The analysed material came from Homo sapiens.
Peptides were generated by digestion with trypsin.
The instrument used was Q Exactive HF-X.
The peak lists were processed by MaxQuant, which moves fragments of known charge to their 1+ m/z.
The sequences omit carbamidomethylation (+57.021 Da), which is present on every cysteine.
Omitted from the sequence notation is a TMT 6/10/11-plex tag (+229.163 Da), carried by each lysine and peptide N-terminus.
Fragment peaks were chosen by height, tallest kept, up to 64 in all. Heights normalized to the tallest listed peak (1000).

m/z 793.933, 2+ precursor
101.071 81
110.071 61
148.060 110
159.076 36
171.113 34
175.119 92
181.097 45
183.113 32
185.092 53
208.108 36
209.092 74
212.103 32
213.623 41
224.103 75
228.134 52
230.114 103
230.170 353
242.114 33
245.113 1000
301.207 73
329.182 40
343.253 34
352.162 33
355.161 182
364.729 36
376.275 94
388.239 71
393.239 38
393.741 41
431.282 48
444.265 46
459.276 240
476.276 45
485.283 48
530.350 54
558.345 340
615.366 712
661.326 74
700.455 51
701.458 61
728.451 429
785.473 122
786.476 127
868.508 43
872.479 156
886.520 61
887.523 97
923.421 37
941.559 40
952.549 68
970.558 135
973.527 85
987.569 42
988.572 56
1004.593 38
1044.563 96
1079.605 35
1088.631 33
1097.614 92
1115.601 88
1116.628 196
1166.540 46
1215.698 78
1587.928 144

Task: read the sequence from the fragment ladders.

The precursor is at m/z 793.933, its charge is 2+, and its neutral mass is 1585.851 Da.

Take a proton (1.007) as the start and read the b series from the N-terminus:
b1 301.207: +300.200 = A with the terminal +229.16
b2 388.239: +87.032 = S
b3 459.276: +71.037 = A
b4 558.345: +99.069 = V
b5 615.366: +57.021 = G
b6 728.451: +113.085 = L/I
b7 785.473: +57.022 = G
b8 886.520: +101.047 = T
b9 987.569: +101.049 = T
End of the b ladder to MH+ - H2O: 581.28 = an open gap

Putting the steps together: ASAVGLGTT(581.28 Da). This is not a full sequence. Any L could be I.

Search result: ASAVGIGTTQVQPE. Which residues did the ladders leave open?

QVQPE accounts for the 581.28 gap (calc. 581.281).
The peptide's calculated mass is 1585.851 Da.

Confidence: very strong, 99%
Explained peaks: 148.060 (y1), 245.113 (y2), 301.207 (b1), 388.239 (b2), 459.276 (b3), 558.345 (b4), 615.366 (b5), 728.451 (b6), 785.473 (b7), 886.520 (b8), 987.569 (b9), 355.161 (y3-H2O), 868.508 (b8-H2O), 1097.614 (b10-H2O), 431.282 (a3), 530.350 (a4), 700.455 (a6), 159.076 (int(SA)), 171.113 (int(AV)), 212.103 (int(TQ-H2O)), 228.134 (int(QV)), 230.114 (int(TQ)), 329.182 (int(TQV)), 101.071 (imm. Q), 230.170 (tag ion)